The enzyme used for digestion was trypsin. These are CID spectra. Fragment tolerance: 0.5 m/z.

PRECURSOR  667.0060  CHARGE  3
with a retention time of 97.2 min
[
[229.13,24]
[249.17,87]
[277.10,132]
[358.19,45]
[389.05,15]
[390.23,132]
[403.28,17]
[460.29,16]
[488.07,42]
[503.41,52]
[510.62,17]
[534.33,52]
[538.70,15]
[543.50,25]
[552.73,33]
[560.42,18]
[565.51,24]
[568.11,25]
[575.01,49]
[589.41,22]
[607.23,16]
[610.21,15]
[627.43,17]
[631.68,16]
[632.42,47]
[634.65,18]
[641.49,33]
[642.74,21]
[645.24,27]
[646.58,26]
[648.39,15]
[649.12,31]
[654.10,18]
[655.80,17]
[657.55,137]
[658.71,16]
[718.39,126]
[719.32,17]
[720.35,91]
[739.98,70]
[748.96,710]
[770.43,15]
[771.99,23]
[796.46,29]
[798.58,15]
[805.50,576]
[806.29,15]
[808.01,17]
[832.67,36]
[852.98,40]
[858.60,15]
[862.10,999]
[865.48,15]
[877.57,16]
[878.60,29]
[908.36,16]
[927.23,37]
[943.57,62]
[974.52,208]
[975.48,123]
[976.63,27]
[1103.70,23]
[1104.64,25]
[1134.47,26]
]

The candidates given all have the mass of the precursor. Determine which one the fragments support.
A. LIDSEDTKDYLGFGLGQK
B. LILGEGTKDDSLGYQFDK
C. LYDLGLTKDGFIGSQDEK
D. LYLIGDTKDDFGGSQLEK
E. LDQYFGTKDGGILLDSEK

Answer: D
Matches (b and y ions) = 4 for A, 4 for B, 8 for C, 17 for D and 7 for E.

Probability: 99%
Fragment annotation:
a2: 249.17
b2: 277.10
b3: 390.23
b4: 503.41
b10(2+): 568.11
b11-18(2+): 632.42
b11(2+): 641.49
b6-18: 657.55
b6-18 iso1: 658.71
y7: 718.39
y7 iso1: 719.32
y13(2+): 720.35
y14-18(2+): 739.98
y14(2+): 748.96
y15(2+): 805.50
y16(2+): 862.10
b17(2+): 927.23
y17(2+): 943.57
b10: 1134.47